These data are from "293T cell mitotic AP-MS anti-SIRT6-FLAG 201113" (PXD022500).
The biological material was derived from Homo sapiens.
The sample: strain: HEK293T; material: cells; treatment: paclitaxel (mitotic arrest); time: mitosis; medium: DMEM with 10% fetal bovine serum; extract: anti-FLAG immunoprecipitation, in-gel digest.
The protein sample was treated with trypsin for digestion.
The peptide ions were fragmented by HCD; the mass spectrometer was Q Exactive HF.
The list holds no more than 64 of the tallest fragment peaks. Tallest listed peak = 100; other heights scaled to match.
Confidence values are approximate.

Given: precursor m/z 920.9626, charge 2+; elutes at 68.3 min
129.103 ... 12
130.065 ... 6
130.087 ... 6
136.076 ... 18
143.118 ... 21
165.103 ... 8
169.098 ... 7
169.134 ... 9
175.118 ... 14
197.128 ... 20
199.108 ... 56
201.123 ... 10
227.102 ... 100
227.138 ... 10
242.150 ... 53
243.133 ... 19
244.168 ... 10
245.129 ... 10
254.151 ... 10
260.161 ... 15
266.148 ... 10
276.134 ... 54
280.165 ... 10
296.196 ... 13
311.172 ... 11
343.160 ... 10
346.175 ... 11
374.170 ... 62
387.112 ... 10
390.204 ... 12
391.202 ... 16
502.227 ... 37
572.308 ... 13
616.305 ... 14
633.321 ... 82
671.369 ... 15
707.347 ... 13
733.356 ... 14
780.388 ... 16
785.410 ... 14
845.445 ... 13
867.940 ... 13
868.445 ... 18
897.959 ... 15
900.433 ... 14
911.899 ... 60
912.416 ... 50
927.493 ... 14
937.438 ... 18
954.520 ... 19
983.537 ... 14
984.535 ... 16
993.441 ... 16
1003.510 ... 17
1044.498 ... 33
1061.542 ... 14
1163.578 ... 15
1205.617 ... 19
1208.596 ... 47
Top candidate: (cam)-LTGKDVNFEFPEFQL
Assignment confidence: 0.25
Runners-up: LTGK(cam)DVNFEFPEFQL [0.05]
These differ only in where the modification sits.
Observed mass: 1839.911 Da
Interpreted peaks (top candidate):
260.161 → y2 +QL
633.321 → y5 +PEF
780.388 → y6 +F
572.308 → b5
671.369 → b6 +V
785.410 → b7 +N
1061.542 → b9 +FE
1208.596 → b10 +F
242.150 → y2-18
243.133 → y2-17
390.204 → y3-17
616.305 → y5-17
254.151 → b2-18
311.172 → b3-18
1044.498 → b9-17
143.118 → a1
244.168 → a2
374.170 → internal EFP
502.227 → internal PEFQ